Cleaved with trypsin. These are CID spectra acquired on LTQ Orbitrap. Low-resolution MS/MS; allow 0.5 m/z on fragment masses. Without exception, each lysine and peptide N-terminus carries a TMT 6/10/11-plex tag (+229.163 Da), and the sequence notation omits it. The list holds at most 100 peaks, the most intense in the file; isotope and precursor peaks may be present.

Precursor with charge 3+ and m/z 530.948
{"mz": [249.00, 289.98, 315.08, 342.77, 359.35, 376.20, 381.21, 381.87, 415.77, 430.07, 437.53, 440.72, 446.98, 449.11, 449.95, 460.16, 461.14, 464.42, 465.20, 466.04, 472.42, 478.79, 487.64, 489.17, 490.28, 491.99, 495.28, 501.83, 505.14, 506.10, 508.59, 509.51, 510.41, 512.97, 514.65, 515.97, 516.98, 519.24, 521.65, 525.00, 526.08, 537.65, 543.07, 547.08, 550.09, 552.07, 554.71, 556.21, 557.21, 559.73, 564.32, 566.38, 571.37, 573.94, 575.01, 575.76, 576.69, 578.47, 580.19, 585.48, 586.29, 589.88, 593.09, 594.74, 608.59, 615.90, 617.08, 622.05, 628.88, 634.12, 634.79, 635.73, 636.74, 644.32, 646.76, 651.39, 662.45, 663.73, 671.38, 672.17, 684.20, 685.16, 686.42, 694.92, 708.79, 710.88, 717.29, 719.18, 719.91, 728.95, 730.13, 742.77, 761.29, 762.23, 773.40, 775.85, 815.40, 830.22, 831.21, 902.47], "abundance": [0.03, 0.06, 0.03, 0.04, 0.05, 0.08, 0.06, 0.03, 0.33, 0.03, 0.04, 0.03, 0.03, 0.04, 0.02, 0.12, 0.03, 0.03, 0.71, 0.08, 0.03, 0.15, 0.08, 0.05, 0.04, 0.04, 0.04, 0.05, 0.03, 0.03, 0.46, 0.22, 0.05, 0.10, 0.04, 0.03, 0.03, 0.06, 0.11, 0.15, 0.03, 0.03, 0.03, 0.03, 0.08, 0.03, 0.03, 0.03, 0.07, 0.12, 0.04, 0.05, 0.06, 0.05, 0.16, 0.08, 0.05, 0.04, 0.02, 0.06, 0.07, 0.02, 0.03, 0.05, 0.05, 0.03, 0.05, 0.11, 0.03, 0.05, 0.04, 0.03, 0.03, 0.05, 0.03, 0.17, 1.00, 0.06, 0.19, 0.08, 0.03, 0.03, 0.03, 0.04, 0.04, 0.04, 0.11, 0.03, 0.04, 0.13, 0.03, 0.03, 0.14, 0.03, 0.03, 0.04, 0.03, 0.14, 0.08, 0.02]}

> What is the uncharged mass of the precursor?
From (m/z − 1.00728) × 3 we get 1589.822 Da.

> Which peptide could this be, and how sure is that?
EMVGALVSDGLDR, probability 99%

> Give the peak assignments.
289.98,y2
415.77,b6++
460.16,y4
461.14,y4 iso1
465.20,b7++
508.59,b8++
525.00,precursor-H2O+++
575.01,y5
651.39,b11++
662.45,y6
717.29,b5
761.29,y7
762.23,y7 iso1
830.22,b6
831.21,b6 iso1

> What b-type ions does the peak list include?
b5, b6, b7, b8 and b11.

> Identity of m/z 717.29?
Identity of m/z 717.29: b5 - the first 5 residues (EMVGA), charge 1+.

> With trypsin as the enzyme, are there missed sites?
There are none.

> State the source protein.
Chromodomain-helicase-DNA-binding protein 3 (CHD3, Q12873), residues 1975 to 1987.